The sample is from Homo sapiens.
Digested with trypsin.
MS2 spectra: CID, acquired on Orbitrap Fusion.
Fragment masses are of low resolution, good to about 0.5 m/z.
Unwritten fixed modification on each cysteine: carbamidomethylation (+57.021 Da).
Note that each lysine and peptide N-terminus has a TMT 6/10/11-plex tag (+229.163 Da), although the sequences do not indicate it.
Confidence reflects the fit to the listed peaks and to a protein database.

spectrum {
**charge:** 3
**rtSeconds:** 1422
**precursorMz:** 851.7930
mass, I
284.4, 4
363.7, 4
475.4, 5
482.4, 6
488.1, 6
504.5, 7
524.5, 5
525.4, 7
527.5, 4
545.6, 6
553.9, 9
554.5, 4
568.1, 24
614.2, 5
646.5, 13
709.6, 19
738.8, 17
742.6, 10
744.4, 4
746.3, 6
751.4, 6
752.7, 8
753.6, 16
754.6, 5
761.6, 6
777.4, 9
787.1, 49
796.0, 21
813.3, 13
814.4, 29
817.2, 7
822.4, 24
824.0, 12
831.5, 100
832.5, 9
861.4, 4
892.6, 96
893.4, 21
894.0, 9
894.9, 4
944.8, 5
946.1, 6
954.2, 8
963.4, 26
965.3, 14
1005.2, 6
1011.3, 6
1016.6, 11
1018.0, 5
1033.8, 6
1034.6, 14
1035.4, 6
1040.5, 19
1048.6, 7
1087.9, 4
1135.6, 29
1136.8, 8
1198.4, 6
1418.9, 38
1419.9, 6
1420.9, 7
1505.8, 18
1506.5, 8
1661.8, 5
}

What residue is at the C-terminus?
The residue is lysine (K).

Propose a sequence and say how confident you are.
1) MIATPAPHSPWTAAPQYQK: firm

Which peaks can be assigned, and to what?
- y6 2+, 482.4
- b9 2+ or y8 2+, 568.1
- b4, 646.5
- y10 2+ or b11 2+, 709.6
- y11 2+, 753.6
- y4-H2O, 777.4
- b13-H2O 2+, 787.1
- b13 2+, 796.0
- b6, 814.4
- y12 2+ or b14-H2O 2+, 822.4
- b14 2+, 831.5
- y5, 892.6
- y5 iso1, 893.4
- y6, 963.4
- y16 2+, 1005.2
- y7-H2O or b17-H2O 2+, 1016.6
- y7, 1034.6
- y7 iso1, 1035.4
- y17 2+, 1040.5
- b8, 1048.6
- y8 or b9, 1135.6
- y10, 1418.9
- y10 iso1, 1419.9
- y11, 1505.8
- b14, 1661.8

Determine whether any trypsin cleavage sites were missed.
The peptide contains none.